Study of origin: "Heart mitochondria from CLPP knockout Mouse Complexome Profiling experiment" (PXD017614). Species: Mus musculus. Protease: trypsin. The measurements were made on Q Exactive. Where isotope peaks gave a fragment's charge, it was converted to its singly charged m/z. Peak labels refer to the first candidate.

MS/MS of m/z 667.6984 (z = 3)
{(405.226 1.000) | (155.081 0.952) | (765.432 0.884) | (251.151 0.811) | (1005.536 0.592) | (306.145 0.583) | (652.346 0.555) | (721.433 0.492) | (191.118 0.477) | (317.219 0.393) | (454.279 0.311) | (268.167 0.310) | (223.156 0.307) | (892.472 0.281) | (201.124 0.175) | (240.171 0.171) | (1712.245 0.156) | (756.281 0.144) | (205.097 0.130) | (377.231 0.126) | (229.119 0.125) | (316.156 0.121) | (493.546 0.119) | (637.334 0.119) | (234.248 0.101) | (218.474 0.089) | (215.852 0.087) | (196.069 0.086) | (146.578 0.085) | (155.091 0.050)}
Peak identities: 317.219 -> y3 +IGK, 454.279 -> y4 +H, 721.433 -> y7 +PGI, 652.346 -> b6, 765.432 -> b7 +I, 892.472 -> y17-H2O 2+, 268.167 -> int(PGI), 306.145 -> int(FTG), 405.226 -> int(PGIH)
What it could be:
1. KAFTGFIVEADTPGIHIGK (90%)
Mods: none
Chemical formula: C93H145N23O26
Calculated mass: 2000.0731 Da
Error: +0.1 ppm
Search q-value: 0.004
Protein match: Medium-chain specific acyl-CoA dehydrogenase, mitochondrial (Acadm, P45952)
Residues: 217-235
Organism: Mus musculus